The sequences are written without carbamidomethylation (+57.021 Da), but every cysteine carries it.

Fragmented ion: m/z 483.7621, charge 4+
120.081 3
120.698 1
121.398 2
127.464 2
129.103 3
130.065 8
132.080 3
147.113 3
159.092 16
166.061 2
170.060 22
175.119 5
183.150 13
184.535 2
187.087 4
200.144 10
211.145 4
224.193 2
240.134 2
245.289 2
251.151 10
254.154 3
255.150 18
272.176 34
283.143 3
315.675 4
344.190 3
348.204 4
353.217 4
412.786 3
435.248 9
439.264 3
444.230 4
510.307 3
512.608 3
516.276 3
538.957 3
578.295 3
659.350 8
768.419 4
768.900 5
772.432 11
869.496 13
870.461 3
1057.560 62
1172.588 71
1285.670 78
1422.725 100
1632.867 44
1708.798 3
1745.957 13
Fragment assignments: {"175.12": "y1 +R", "344.19": "y5 2+", "444.23": "y7 2+ +AE", "1057.56": "y9 +GL", "1172.59": "y10 +N(+0.98)", "1285.67": "y11 +L", "1422.73": "y12 +H", "768.42": "y13 2+ +L", "512.61": "y13 3+", "1632.87": "y14 +P", "1745.96": "y15 +L", "510.31": "b4", "870.46": "b15-H2O 2+", "272.18": "a2", "183.15": "LP-CO internal", "211.15": "LP internal", "251.15": "LH internal", "348.20": "PLH internal", "159.09": "imm W"}
Best match: WLPLHLN(+0.98)GLAECPVRR (98%)
Modified residues: deamidation on N7 | Calculated monoisotopic mass: 1931.0200 Da | Share of listed intensity explained: 74% | Bonds covered: 10 of 15 | Organism: Trichoplusia ni | Observed mass: 1931.019 Da | Order not fixed by the main ion series: G8-L9, A10-E11, C12-R15

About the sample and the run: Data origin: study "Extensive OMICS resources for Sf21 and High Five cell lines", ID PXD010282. Species listed for the study: Spodoptera frugiperda and Trichoplusia ni. Conditions of this sample: strain: High Five; material: cells; extract: tryptic peptides, high pH reversed-phase prefractionated; method: MaxQuant Andromeda peak list, HCD FTMS. The digestion used trypsin. These are deconvoluted peaks, so an ion of higher charge, the precursor included, can appear at its 1+ m/z.